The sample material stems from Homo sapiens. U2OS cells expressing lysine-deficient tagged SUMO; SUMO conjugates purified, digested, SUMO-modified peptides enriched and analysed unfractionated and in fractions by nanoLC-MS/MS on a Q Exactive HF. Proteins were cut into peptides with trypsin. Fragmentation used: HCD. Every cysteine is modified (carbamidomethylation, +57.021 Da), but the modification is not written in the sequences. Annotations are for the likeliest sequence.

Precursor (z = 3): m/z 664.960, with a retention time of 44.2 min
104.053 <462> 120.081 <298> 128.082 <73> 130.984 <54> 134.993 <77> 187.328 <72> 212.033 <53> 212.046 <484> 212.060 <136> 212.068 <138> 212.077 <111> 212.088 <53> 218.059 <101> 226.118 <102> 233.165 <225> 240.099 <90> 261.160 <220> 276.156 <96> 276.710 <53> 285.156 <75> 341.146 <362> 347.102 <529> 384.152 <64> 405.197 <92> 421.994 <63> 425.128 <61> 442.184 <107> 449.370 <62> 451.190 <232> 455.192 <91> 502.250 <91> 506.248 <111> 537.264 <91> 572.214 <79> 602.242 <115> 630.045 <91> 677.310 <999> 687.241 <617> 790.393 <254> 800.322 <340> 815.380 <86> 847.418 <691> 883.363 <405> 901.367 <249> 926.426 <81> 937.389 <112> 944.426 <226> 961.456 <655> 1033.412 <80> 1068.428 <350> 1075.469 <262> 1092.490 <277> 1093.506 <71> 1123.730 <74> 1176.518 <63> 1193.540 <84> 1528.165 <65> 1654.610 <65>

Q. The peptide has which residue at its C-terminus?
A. K, that is, lysine.

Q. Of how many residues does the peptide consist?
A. 18 residues.

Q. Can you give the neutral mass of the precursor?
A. Neutral mass: 1991.858 Da; formula: (m/z − 1.00728) × 3.

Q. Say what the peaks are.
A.
276.156  y2
405.197  y3
506.248  y4
677.310  y6
790.393  y7
847.418  y8
961.456  y9
1092.490  y10
1193.540  y11
218.059  b2
347.102  b3
572.214  b5
687.241  b6
800.322  b7
901.367  b8
944.426  y9-NH3
1075.469  y10-NH3
1176.518  y11-NH3
815.380  y15-NH3^2
883.363  b8-H2O
226.118  internal-PQ
285.156  internal-NGL
341.146  internal-PQD
104.053  imm. M

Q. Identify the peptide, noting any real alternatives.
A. CGEPQDLTMNGLGNTEEK, 99%